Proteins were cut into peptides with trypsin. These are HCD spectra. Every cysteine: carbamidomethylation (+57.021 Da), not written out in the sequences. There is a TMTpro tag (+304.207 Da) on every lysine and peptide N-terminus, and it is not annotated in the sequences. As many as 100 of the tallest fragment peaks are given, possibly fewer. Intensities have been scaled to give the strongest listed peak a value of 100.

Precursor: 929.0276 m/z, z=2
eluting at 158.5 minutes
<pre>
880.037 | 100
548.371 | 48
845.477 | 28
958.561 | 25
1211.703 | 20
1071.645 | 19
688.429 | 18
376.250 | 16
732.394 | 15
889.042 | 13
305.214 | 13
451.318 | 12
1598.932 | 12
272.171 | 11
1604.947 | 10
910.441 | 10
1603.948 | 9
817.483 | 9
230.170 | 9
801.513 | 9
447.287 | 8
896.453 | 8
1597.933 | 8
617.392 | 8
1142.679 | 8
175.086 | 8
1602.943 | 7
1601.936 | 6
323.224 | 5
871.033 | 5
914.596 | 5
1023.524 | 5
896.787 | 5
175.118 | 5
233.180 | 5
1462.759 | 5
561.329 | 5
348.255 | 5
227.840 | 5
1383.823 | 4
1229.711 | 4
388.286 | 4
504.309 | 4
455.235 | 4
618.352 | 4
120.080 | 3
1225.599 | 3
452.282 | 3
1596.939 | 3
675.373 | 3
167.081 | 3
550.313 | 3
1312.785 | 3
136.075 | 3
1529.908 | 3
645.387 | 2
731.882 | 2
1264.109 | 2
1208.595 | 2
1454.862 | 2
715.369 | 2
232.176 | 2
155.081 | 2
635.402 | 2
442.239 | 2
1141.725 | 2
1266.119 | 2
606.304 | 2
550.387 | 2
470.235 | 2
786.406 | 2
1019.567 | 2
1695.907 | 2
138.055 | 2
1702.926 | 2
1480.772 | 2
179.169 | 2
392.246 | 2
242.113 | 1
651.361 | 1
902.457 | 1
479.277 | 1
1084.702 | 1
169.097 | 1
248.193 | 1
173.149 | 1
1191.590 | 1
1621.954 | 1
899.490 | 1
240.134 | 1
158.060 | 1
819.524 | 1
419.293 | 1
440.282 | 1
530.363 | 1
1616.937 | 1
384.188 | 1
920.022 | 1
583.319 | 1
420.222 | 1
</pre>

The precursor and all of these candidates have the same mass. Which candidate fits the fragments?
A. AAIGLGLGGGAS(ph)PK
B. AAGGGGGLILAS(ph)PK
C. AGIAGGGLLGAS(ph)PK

Selected: B, AAGGGGGLILAS(ph)PK. b and y ion matches: 9 for A, 16 for B and 8 for C.

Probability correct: 0.99
Peak assignments: 305.214 whole tag, 348.255 a1, 376.250 b1, 419.293 a2, 447.287 b2, 451.318 y1, 504.309 b3, 530.363 y2-H2O, 548.371 y2, 561.329 b4, 617.392 y3-H3PO4, 618.352 b5, 675.373 b6, 688.429 y4-H3PO4, 715.369 y3, 732.394 b7, 786.406 y4, 801.513 y5-H3PO4, 817.483 a8, 845.477 b8, 880.037 precursor-H3PO4++, 899.490 y5, 914.596 y6-H3PO4, 920.022 precursor-H2O++, 958.561 b9, 1071.645 b10, 1084.702 y8-H3PO4, 1141.725 y9-H3PO4, 1142.679 b11, 1211.703 b12-H3PO4, 1312.785 y12-H3PO4, 1383.823 y13-H3PO4